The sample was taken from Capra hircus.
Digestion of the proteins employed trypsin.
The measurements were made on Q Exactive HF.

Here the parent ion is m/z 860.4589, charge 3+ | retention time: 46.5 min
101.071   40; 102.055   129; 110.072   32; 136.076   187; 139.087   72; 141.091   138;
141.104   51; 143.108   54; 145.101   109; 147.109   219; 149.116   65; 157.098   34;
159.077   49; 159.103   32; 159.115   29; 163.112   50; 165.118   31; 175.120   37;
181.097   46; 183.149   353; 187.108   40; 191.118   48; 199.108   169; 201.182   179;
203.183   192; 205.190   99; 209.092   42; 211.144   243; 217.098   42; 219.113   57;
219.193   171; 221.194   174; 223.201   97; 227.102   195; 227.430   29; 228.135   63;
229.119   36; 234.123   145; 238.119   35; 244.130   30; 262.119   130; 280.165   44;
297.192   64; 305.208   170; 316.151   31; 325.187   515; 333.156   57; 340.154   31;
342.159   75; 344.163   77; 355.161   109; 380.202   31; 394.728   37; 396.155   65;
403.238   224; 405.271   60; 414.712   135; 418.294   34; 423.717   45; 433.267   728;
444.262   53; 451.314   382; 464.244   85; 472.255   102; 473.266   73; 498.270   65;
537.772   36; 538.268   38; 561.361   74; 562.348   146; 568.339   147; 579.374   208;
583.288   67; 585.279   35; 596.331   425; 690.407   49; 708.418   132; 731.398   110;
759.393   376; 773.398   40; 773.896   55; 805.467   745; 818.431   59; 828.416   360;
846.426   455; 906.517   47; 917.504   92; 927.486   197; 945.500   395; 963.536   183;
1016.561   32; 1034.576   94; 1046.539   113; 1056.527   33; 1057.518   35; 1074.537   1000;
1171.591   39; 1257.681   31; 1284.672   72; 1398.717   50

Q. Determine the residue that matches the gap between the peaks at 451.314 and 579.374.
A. Here the gap is 128.060, a match for glutamine (Q) with its residue mass of 128.059.

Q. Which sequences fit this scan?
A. [+304.2054]-QYYSVEPLNFAGTPEQK[+304.2054]
How sure: 99%
Other candidates: none

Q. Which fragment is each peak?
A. {"101.07": "imm Q", "102.06": "imm E", "136.08": "imm Y", "159.08": "GT internal", "181.10": "TP-18 internal", "183.15": "PL-28 internal", "187.11": "SV internal", "191.12": "FA-28 internal", "199.11": "TP internal", "209.09": "EP-18 internal", "211.14": "PL internal", "219.11": "FA internal", "227.10": "EP internal", "228.14": "LN internal", "229.12": "VE internal", "234.12": "NF-28 internal", "262.12": "NF internal", "316.15": "SVE internal", "325.19": "PLN internal", "333.16": "NFA internal", "355.16": "PEQ internal", "394.73": "y4-17^2", "403.24": "y4^2", "405.27": "a1", "433.27": "b1", "451.31": "y1", "472.26": "PLNF internal", "473.27": "y6-18^2", "561.36": "y2-18", "562.35": "y2-17", "568.34": "a2", "579.37": "y2", "596.33": "b2", "690.41": "y3-18", "708.42": "y3", "731.40": "a3", "759.39": "b3", "805.47": "y4", "818.43": "a4", "828.42": "b4-18", "846.43": "b4", "906.52": "y5", "917.50": "a5", "927.49": "b5-18", "945.50": "b5", "963.54": "y6", "1016.56": "y7-18", "1034.58": "y7", "1046.54": "a6", "1056.53": "b6-18", "1057.52": "b6-17", "1074.54": "b6", "1171.59": "b7", "1284.67": "b8", "1398.72": "b9"}

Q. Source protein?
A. Beta-hexosaminidase (HEXB, A0A452FEW5), residues 445 to 461; number of other genes with the same peptide: 1.

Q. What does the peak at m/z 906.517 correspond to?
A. Ion: y5. m/z: 906.517. Corresponds to the last 5 residues (TPEQK), charge 1+.